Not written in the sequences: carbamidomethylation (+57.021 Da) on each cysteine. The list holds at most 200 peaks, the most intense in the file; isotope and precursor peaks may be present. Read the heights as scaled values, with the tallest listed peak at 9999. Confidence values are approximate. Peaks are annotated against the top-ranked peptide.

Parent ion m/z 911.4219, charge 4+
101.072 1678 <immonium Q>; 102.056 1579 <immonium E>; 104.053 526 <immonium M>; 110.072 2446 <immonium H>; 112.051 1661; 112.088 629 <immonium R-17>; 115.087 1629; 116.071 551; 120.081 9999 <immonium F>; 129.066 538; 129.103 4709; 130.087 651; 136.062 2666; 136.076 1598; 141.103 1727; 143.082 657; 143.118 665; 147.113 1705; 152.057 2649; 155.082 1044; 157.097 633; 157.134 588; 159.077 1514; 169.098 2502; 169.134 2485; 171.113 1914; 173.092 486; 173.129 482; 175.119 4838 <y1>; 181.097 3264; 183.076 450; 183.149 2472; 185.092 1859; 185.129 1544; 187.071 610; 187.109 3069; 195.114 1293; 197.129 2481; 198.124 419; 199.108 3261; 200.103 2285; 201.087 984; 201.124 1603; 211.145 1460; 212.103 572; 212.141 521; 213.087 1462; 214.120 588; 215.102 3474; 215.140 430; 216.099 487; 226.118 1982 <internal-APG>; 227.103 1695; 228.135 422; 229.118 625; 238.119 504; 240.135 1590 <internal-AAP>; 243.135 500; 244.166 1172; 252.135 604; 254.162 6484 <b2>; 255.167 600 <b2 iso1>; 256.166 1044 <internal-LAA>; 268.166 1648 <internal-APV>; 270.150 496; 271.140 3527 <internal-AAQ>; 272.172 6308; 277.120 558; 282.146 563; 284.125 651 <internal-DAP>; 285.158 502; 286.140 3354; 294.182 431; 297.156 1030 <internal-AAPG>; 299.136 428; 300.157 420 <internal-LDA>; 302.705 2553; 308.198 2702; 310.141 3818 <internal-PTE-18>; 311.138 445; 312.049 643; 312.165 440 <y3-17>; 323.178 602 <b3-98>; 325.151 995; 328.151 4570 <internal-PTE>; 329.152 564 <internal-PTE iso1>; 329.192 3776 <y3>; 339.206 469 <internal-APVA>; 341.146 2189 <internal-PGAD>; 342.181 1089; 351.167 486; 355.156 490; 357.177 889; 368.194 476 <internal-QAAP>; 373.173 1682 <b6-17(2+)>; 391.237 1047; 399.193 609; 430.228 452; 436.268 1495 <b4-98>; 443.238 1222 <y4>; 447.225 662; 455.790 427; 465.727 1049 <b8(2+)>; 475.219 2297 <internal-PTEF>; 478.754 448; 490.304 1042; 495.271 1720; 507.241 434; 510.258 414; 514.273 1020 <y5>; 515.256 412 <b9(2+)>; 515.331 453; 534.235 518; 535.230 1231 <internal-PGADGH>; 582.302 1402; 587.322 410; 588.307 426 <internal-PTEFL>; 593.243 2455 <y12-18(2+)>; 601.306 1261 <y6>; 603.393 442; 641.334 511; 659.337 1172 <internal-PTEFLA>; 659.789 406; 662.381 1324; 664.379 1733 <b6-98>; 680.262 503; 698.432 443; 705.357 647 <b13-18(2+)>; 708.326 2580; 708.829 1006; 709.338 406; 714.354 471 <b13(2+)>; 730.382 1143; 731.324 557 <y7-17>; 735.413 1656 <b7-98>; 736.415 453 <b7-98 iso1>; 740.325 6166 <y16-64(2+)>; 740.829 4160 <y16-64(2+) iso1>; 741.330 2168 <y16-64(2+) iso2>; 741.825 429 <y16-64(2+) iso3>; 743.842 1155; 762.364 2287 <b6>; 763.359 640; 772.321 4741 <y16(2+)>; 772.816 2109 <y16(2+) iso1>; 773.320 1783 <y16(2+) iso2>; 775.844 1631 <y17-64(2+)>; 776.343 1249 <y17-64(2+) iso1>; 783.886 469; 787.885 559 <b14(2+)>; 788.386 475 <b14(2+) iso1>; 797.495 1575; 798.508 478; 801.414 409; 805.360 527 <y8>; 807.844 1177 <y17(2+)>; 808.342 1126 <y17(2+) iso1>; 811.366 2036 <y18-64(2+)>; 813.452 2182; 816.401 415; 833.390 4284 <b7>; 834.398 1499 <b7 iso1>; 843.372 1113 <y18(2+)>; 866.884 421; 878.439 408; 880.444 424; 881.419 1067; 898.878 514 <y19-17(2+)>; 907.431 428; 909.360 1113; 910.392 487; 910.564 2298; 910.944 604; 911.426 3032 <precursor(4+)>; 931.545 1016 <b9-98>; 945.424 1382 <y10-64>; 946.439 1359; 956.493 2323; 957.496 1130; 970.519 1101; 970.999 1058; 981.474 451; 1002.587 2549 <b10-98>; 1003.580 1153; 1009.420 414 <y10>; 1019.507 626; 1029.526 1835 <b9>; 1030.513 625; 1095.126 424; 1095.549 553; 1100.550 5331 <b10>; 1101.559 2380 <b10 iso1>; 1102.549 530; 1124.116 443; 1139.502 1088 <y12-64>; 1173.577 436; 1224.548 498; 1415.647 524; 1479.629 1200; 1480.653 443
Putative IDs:
- RPS[Phospho]ILDAPVAPTEFLAAQAAPGADGHGM[Oxidation]GM[Oxidation]SANPGR, 0.90
Precursor mass error: -4.7 ppm
Matched intensity: 49%
Protein: Serine/threonine-protein kinase TOR (NCU05608, Q7S6V7)
Position in protein: 2320-2355
Neutral mass: 3641.658 Da
Residues the ladder does not order: R1-P2, S3-D6, P11-E13, L15-Q18, P21-H26, G27-M28, G29-M30, P34-G35

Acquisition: The sample was sourced from Neurospora crassa. The digestion used trypsin. The data come from Q Exactive.